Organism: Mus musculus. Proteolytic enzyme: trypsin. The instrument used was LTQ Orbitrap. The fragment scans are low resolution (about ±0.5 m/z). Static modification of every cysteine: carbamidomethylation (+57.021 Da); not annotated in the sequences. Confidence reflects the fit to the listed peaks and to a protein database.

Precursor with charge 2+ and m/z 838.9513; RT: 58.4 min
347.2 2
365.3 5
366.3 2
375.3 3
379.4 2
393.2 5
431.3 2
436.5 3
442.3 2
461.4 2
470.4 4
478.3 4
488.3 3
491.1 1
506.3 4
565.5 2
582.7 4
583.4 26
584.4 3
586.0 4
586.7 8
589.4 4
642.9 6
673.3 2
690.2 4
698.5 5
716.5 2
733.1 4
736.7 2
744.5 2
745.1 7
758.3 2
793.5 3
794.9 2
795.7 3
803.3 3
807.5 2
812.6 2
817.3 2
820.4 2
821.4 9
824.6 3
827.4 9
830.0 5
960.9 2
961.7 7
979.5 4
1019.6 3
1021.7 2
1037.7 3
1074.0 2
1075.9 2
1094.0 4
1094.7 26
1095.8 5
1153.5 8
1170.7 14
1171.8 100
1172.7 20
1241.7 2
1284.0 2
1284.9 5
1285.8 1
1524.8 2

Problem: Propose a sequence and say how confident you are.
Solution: STGFIPIK(+6)EDFGPEK(+6) (almost certain)

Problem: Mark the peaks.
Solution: 379.4 = y3, 436.5 = y4, 583.4 = y5, 827.4 = y7, 1171.8 = y10, 586.7 = y10++, 1284.9 = y11, 642.9 = y11++, 745.1 = y13++, 795.7 = y14++, 393.2 = b4, 506.3 = b5, 716.5 = b7, 979.5 = b9, 1094.7 = b10, 1241.7 = b11, 1524.8 = b14, 375.3 = b4-H2O, 488.3 = b5-H2O, 365.3 = a4, 478.3 = a5, 584.4 = y5 13C, 1095.8 = b10 13C, 1172.7 = y10 13C, 1285.8 = y11 13C

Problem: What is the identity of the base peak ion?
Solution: At m/z 1171.8: y10, corresponding to the last 10 residues (PIKEDFGPEK), charge 1+.